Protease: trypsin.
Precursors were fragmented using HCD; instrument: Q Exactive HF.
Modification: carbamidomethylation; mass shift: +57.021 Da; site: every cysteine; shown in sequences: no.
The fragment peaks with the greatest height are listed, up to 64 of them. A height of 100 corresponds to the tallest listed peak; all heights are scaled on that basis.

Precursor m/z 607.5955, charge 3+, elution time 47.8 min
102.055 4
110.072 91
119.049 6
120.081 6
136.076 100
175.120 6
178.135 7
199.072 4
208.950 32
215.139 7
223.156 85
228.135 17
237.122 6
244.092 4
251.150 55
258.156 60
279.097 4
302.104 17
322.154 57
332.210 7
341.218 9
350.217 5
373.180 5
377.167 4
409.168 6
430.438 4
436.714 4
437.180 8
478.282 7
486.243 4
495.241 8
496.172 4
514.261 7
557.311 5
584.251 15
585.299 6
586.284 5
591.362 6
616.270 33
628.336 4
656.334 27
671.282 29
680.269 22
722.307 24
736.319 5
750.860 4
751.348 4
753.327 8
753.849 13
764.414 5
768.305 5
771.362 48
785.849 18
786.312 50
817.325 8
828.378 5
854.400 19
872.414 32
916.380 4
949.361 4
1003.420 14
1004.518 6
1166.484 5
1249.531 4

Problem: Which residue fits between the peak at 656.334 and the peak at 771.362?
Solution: Spacing 115.028 -> aspartate (D), residue mass 115.027.

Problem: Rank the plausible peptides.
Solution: VREEAADTYDSFDM(+15.99)R [very strong, 99%]

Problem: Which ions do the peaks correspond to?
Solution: imm E 102.055, imm F 120.081, imm Y 136.076, y1 175.120, y2-CH4SO 258.156, y2 322.154, y3-CH4SO 373.180, b8^2 436.714, y3 437.180, b4 514.261, y4 584.251, b5 585.299, b6 656.334, y5 671.282, y6-CH4SO 722.307, y6-H2O 768.305, b7 771.362, y6 786.312, b8-H2O 854.400, b8 872.414, y7 949.361
Likely interfering peptide: HIVQLYSYHGGEDM(+15.99)R (3+, m/z 607.62): b2 251.150, b3 350.217, b5 591.362, y6 680.269, y7 817.325, b8 1004.518